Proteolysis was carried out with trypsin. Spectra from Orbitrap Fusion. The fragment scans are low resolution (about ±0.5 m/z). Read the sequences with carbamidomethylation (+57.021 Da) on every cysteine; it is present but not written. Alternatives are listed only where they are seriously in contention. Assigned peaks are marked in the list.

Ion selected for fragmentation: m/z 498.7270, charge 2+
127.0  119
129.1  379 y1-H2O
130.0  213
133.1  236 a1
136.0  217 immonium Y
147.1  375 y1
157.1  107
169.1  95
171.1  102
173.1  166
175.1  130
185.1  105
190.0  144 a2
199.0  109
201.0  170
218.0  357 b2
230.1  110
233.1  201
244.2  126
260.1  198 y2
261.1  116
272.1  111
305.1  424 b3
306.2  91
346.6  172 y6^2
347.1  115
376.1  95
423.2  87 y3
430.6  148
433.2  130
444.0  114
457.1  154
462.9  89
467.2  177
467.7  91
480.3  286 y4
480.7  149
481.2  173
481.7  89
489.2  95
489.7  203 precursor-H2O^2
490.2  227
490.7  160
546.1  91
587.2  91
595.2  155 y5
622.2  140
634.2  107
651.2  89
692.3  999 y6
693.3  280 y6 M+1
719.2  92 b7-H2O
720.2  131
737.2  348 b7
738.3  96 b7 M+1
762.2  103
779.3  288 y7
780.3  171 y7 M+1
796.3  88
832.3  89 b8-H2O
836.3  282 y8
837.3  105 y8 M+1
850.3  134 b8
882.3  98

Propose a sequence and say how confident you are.
CGSPDGYLK
Estimated probability: 99%

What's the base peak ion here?
That peak, m/z 692.3, is y6: the last 6 residues (PDGYLK), charge 1+.